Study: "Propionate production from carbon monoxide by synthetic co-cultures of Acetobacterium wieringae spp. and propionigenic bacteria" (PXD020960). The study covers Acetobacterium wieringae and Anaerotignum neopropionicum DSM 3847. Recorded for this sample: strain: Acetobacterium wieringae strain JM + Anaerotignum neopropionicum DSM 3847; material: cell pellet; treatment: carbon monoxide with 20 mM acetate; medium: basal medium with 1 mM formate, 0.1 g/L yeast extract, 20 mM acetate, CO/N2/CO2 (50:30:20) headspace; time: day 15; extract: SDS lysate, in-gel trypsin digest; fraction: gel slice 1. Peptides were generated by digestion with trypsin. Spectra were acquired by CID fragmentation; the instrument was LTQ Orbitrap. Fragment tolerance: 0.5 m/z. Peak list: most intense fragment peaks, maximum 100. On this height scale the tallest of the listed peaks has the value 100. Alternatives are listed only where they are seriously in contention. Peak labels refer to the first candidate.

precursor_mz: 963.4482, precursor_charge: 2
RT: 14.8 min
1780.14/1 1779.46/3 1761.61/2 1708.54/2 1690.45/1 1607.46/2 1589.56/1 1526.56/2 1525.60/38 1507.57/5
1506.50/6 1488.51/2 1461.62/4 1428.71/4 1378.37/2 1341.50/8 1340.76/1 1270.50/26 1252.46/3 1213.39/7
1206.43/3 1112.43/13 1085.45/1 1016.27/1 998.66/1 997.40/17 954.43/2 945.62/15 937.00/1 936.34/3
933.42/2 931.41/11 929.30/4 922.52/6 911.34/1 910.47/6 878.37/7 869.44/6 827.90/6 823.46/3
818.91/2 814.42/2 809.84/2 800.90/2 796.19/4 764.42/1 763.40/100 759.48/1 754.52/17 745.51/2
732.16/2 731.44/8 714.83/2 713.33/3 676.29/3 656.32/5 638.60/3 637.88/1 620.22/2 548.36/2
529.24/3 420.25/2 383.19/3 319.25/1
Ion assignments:
m/z 383.19: b4-H2O
m/z 420.25: y4
m/z 656.32: b7
m/z 676.29: y6
m/z 713.33: b8
m/z 754.52: y15-H2O++
m/z 763.40: y15++
m/z 796.19: b9-H2O
m/z 814.42: b9
m/z 823.46: y7
m/z 827.90: y16++
m/z 869.44: y17-H2O++
m/z 878.37: y17++
m/z 910.47: y8
m/z 929.30: b10
m/z 954.43: prec-H2O++
m/z 997.40: y9
m/z 1112.43: y10
m/z 1213.39: y11
m/z 1252.46: y12-H2O
m/z 1270.50: y12
m/z 1341.50: y13
m/z 1428.71: y14
m/z 1488.51: b15-H2O
m/z 1506.50: b15
m/z 1525.60: y15
m/z 1526.56: y15 isotope
Leading candidate: GLTEPSAGTDSSM(+15.99)QQTTAK, 99%
PTMs: oxidation on M13 | Monoisotopic mass: 1924.8684 Da | Mass error: +7.0 ppm | Bonds covered: 13 of 18 | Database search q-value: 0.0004 | Precursor neutral mass: 1924.882 Da | Specificity: one end was not made by the enzyme | Stretches of unproven order: G1-L2, T16-K19